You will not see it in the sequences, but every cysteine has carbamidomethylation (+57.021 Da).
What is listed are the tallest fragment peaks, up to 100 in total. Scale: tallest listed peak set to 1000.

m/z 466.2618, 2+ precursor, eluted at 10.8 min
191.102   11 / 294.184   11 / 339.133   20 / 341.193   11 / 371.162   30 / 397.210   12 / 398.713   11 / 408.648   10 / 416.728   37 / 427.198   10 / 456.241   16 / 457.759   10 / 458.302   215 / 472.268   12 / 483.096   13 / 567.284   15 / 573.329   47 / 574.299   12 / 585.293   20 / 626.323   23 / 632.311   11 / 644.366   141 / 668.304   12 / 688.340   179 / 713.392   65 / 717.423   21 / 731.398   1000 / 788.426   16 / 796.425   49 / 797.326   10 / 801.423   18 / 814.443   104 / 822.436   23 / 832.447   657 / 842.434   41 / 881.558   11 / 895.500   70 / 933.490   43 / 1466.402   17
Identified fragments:
458.302 y_4
573.329 y_5
644.366 y_6
731.398 y_7
832.447 y_8
416.728 y_8++
713.392 y_7-H2O
814.443 y_8-H2O
371.162 int(SADP)
397.210 int(ADPL)
Best hit: VTSADPLTK [secure]
Calculated monoisotopic mass: 930.5022 Da
Bonds covered: 5 of 8
Source protein: ATP synthase F1, delta subunit (AM587_10004039, W2HKT2)
Species: Phytophthora nicotianae
Precursor neutral mass: 930.509 Da
Order not fixed by the main ion series: P6-K9

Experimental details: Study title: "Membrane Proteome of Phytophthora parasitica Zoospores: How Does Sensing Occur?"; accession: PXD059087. Source species: Phytophthora nicotianae. The sample: material: zoospore flagella membrane fraction; time: zoospore stage; medium: V8 liquid medium, then 2% water agar for 7 days, zoospores released in water; extract: membrane-enriched (Mem-PER), SDS-PAGE gel band in-gel tryptic digest. The proteins had been digested by trypsin. MS instrument: timsTOF Pro.